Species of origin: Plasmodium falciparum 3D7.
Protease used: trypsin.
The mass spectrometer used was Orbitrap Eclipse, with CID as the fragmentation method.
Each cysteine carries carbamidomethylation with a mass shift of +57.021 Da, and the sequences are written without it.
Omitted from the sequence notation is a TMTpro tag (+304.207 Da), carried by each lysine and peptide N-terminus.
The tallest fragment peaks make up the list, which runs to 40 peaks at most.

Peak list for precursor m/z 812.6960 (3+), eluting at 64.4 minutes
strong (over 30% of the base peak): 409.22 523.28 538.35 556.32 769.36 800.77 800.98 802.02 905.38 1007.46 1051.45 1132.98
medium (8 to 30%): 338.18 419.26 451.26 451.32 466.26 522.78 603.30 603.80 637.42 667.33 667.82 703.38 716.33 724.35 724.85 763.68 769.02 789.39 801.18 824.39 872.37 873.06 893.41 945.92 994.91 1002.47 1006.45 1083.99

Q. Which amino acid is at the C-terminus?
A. Arginine, written R.

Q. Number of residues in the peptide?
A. 16 residues in total.

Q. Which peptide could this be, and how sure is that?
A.
1) NHFNLNCQNS(ph)ENEIYR, very high, 99%

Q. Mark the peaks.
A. y2 (338.18) | y3 (451.26) | b1 (419.26) | b2 (556.32) | b3 (703.38) | b4(2+) (409.22) | b6(2+) (522.78) | y8-H3PO4 (1006.45)